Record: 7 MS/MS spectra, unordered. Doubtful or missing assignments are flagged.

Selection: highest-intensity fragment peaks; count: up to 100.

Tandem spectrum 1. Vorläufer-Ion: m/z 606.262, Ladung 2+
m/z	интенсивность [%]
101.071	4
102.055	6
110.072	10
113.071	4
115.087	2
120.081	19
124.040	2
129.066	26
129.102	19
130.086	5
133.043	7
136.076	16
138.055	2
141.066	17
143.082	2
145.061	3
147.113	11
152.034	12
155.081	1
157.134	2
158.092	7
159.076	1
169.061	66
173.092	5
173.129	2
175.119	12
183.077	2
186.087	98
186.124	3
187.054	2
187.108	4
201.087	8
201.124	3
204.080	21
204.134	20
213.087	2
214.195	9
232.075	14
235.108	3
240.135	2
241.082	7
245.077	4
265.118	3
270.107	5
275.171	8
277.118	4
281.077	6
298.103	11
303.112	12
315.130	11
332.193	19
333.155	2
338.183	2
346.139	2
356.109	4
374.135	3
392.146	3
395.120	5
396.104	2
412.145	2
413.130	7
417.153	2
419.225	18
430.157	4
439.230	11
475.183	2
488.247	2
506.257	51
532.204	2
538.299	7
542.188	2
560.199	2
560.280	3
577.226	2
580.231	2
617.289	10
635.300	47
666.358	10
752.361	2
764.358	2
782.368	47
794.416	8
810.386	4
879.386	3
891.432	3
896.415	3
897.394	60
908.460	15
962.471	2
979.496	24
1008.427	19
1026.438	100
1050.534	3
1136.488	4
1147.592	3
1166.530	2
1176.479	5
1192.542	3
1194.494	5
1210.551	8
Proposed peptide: GQEDFESSGAGK [confident, 99%]
Fragment ions:
| m/z | ion |
|---|---|
| 101.071 | immonium Q |
| 102.055 | immonium E |
| 120.081 | immonium F |
| 129.066 | int(GA) |
| 129.102 | y1-H2O+ |
| 130.086 | y1-NH3+ |
| 145.061 | int(SG) |
| 147.113 | y1+ |
| 158.092 | a2+ |
| 169.061 | b2-NH3+ |
| 186.087 | b2+ |
| 186.124 | y2-H2O+ |
| 187.108 | y2-NH3+ |
| 204.134 | y2+ |
| 245.077 | int(ED) |
| 275.171 | y3+ |
| 277.118 | int(FE) |
| 298.103 | b3-NH3+ |
| 315.130 | b3+ |
| 332.193 | y4+ |
| 374.135 | int(EDF-H2O) |
| 392.146 | int(EDF) |
| 412.145 | b4-H2O+ |
| 413.130 | b4-NH3+ |
| 419.225 | y5+ |
| 430.157 | b4+ |
| 488.247 | y6-H2O+ |
| 506.257 | y6+ |
| 560.199 | b5-NH3+ |
| 577.226 | b5+ |
| 617.289 | y7-H2O+ |
| 635.300 | y7+ |
| 764.358 | y8-H2O+ |
| 782.368 | y8+ |
| 879.386 | y9-H2O+ |
| 897.394 | y9+ |
| 1008.427 | y10-H2O+ |
| 1026.438 | y10+ |
| 1136.488 | y11-H2O+ |

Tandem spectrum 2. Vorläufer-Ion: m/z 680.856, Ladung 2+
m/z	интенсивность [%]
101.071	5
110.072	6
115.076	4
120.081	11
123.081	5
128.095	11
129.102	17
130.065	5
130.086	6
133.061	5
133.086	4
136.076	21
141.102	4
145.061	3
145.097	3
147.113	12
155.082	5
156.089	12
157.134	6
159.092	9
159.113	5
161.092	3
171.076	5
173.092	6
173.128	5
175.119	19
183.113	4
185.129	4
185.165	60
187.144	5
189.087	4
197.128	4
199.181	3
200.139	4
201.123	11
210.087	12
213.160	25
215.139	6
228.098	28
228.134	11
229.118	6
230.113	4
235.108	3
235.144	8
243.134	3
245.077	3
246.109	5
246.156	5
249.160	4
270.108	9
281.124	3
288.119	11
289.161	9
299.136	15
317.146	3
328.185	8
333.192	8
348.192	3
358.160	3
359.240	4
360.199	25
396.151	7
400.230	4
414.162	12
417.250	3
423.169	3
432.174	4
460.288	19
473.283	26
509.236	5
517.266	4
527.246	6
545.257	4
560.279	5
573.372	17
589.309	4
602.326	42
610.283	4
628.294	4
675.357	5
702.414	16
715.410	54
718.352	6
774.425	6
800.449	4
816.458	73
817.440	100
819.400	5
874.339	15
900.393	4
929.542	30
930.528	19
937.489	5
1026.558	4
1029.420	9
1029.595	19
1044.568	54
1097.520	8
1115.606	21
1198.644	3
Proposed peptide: GSTADLTLEIANR [confident, 99%]
Fragment ions:
| m/z | ion |
|---|---|
| 145.061 | b2+ |
| 175.119 | y1+ |
| 228.098 | b3-H2O+ |
| 246.109 | b3+ |
| 270.108 | int(TAD-H2O) |
| 288.119 | int(TAD) |
| 289.161 | y2+ |
| 299.136 | b4-H2O+ |
| 317.146 | b4+ |
| 360.199 | y3+ |
| 414.162 | b5-H2O+ |
| 432.174 | b5+ |
| 473.283 | y4+ |
| 527.246 | b6-H2O+ |
| 545.257 | b6+ |
| 602.326 | y5+ |
| 628.294 | b7-H2O+ |
| 715.410 | y6+ |
| 816.458 | y7+ |
| 929.542 | y8+ |
| 1026.558 | y9-H2O+ |
| 1044.568 | y9+ |
| 1115.606 | y10+ |
| 1198.644 | y11-H2O+ |

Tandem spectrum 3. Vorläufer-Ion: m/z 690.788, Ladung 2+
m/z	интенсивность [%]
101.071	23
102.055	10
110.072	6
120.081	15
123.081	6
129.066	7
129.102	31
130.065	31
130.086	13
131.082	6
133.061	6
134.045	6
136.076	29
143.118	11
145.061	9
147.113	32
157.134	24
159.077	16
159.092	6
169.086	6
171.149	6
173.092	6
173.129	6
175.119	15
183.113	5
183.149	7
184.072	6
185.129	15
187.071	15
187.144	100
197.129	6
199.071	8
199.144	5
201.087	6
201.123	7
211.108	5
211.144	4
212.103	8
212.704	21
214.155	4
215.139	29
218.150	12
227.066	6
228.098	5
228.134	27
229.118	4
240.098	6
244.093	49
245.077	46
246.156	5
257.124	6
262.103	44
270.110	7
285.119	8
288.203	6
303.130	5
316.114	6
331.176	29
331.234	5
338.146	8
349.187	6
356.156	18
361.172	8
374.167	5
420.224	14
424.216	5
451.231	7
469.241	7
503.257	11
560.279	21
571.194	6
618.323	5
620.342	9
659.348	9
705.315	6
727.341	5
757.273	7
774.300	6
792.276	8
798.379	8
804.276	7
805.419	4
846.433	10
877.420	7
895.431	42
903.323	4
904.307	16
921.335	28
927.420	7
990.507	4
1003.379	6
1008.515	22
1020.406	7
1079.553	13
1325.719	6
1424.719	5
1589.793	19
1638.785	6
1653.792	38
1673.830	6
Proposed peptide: QQC[Carbamidomethyl]NGWM[Oxidation]VVQD [confident, 99%]
Fragment ions:
| m/z | ion |
|---|---|
| 101.071 | a1+ |
| 134.045 | y1+ |
| 159.092 | immonium W |
| 240.098 | b2-NH3+ |
| 244.093 | y2-H2O+ |
| 245.077 | y2-NH3+ |
| 257.124 | b2+ |
| 262.103 | y2+ |
| 361.172 | y3+ |
| 571.194 | b5-NH3+ |
| 757.273 | b6-NH3+ |
| 774.300 | b6+ |
| 903.323 | b7-H2O+ |
| 904.307 | b7-NH3+ |
| 921.335 | b7+ |
| 1003.379 | b8-NH3+ |
| 1020.406 | b8+ |

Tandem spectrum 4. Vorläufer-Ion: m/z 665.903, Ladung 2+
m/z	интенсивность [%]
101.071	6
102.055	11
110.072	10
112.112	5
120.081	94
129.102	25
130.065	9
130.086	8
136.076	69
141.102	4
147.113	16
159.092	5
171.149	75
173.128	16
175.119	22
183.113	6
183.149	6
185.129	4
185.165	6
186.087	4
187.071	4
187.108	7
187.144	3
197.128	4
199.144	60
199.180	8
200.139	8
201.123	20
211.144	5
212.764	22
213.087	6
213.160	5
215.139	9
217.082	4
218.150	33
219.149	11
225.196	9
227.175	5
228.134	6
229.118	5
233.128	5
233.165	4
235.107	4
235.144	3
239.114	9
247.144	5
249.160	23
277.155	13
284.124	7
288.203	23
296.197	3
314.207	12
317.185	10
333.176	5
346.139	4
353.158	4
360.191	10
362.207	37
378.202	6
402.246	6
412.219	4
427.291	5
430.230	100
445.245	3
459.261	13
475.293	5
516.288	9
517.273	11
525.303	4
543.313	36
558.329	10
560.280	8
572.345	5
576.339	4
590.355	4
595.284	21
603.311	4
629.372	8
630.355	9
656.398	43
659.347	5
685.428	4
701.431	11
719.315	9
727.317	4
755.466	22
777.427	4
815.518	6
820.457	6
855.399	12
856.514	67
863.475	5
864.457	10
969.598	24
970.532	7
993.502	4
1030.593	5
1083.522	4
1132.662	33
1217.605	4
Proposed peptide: VVYLTVLLPDAK [confident, 99%]
Fragment ions:
| m/z | ion |
|---|---|
| 129.102 | y1-H2O+ |
| 130.086 | y1-NH3+ |
| 136.076 | immonium Y |
| 147.113 | y1+ |
| 171.149 | a2+ |
| 183.149 | int(LP-CO) |
| 185.165 | int(VL-CO) |
| 187.071 | int(DA) |
| 187.144 | int(LT-CO) |
| 197.128 | int(LT-H2O) |
| 199.144 | b2+ |
| 199.180 | int(LL-CO) |
| 200.139 | y2-H2O+ |
| 201.123 | y2-NH3+ |
| 211.144 | int(LP) |
| 213.087 | int(PD) |
| 213.160 | int(VL) |
| 215.139 | int(LT) |
| 218.150 | y2+ |
| 227.175 | int(LL) |
| 249.160 | int(YL-CO) |
| 277.155 | int(YL) |
| 284.124 | int(PDA) |
| 296.197 | int(LTV-H2O) |
| 314.207 | int(LTV) |
| 333.176 | y3+ |
| 360.191 | int(YLT-H2O) |
| 362.207 | b3+ |
| 378.202 | int(YLT) |
| 412.219 | y4-H2O+ |
| 427.291 | int(LTVL) |
| 430.230 | y4+ |
| 475.293 | b4+ |
| 525.303 | y5-H2O+ |
| 543.313 | y5+ |
| 558.329 | b5-H2O+ |
| 576.339 | b5+ |
| 656.398 | y6+ |
| 755.466 | y7+ |
| 856.514 | y8+ |
| 969.598 | y9+ |
| 1132.662 | y10+ |

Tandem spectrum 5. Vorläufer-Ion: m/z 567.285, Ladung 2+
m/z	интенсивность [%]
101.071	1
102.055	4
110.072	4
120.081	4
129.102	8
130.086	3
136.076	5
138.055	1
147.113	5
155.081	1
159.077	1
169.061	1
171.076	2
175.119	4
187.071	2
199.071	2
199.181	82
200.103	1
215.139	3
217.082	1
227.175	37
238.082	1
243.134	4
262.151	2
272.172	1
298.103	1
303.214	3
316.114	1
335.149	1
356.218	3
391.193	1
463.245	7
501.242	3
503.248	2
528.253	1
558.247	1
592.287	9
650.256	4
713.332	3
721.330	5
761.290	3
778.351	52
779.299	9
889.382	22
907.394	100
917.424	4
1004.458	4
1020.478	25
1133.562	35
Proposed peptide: ILEE[Carbamidomethyl]KC[Carbamidomethyl]ER [likely, 65%]; something unlisted [unlikely, 35%]
Fragment ions:
| m/z | ion |
|---|---|
| 102.055 | immonium E |
| 175.119 | y1+ |
| 199.181 | a2+ |
| 215.139 | int(LE-CO) |
| 227.175 | b2+ |
| 243.134 | int(LE) |
| 298.103 | int(EE[Carbamidomethyl]-H2O) |
| 316.114 | int(EE[Carbamidomethyl]) |
| 356.218 | b3+ |
| 592.287 | y4+ |
| 778.351 | y5+ |
| 889.382 | y6-H2O+ |
| 907.394 | y6+ |
| 1020.478 | y7+ |
| 1133.562 | parent+ |

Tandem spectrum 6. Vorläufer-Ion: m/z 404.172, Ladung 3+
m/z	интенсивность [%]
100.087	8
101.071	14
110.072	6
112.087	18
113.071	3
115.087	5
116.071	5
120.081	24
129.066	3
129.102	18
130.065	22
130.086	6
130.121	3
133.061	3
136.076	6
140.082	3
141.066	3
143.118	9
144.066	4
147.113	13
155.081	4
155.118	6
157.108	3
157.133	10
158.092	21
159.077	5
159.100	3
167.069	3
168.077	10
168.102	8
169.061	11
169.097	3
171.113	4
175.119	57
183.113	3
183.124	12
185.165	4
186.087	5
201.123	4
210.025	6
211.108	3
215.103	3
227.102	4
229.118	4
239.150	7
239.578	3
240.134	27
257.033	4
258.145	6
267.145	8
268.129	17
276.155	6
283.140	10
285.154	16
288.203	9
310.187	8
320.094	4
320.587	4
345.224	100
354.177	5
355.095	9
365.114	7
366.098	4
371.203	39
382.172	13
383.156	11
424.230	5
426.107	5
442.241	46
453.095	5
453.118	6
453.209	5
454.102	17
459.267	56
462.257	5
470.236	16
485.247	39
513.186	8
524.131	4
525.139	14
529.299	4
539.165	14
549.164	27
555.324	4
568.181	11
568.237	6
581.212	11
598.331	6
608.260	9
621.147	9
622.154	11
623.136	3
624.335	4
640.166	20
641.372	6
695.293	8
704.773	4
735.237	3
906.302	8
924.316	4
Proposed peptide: QGVDADINGLR, carrying an iron(III) ion in place of three protons (+52.911 Da) at an undetermined site [probable, 90%]
Fragment ions:
| m/z | ion |
|---|---|
| 101.071 | a1+ |
| 112.087 | immonium R-NH3 |
| 157.108 | y1-H2O+ |
| 158.092 | a2+ |
| 168.077 | b2-H2O+ |
| 169.061 | b2-NH3+ |
| 175.119 | y1+ |
| 186.087 | b2+ |
| 267.145 | b3-H2O+ |
| 268.129 | b3-NH3+ |
| 285.154 | b3+ |
| 288.203 | y2+ |
| 345.224 | y3+ |
| 442.241 | y4-NH3+ |
| 453.095 | b4+ |
| 459.267 | y4+ |
| 524.131 | b5+ |
| 555.324 | y5-NH3+ |
| 621.147 | b6-H2O+ |

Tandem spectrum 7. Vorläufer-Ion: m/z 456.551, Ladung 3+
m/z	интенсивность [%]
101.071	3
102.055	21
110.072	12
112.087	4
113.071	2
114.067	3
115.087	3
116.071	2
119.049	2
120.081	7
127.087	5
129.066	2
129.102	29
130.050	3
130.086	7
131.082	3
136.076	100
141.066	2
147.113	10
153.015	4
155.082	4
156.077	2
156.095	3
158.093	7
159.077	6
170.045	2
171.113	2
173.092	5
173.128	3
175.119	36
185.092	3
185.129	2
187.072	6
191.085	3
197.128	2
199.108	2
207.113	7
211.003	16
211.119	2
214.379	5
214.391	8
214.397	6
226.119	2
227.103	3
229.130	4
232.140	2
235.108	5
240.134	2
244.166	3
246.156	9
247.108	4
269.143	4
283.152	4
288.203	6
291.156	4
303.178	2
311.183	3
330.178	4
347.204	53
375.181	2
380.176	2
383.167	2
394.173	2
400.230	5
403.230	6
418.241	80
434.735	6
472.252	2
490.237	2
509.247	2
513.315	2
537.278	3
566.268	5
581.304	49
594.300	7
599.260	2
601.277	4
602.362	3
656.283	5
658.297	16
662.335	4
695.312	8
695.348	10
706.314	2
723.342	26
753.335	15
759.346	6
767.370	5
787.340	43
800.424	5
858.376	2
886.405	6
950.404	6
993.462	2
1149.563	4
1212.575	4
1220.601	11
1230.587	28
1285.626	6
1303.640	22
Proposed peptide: M[Oxidation]ARPEGEYATAR [likely, 75%]; something unlisted [unlikely, 25%]
Fragment ions:
| m/z | ion |
|---|---|
| 102.055 | immonium E |
| 112.087 | immonium R-NH3 |
| 136.076 | immonium Y |
| 155.082 | b2-CH4SO+ |
| 158.093 | y1-NH3+ |
| 159.077 | int(EG-CO) |
| 173.092 | int(AT) |
| 175.119 | y1+ |
| 187.072 | int(EG) |
| 191.085 | a2+ |
| 199.108 | int(PE-CO) |
| 207.113 | int(YA-CO) |
| 227.103 | int(PE) |
| 229.130 | y2-NH3+ |
| 235.108 | int(YA) |
| 246.156 | y2+ |
| 291.156 | y5++ |
| 311.183 | b3-CH4SO+ |
| 330.178 | y3-NH3+ |
| 347.204 | y3+ |
| 375.181 | b3+ |
| 394.173 | b7++ |
| 400.230 | y4-H2O+ |
| 418.241 | y4+ |
| 537.278 | b5-CH4SO+ |
| 581.304 | y5+ |
| 594.300 | b6-CH4SO+ |
| 601.277 | b5+ |
| 658.297 | b6+ |
| 723.342 | b7-CH4SO+ |
| 759.346 | a7+ |
| 767.370 | y7+ |
| 787.340 | b7+ |
| 886.405 | b8-CH4SO+ |
| 950.404 | b8+ |
| 993.462 | y9+ |
| 1149.563 | y10+ |
| 1220.601 | y11+ |

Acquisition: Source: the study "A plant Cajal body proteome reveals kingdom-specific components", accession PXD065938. Sample species: Nicotiana benthamiana. The peptides result from digestion with trypsin. Fragment peaks have been charge-reduced to 1+ wherever their charge could be determined.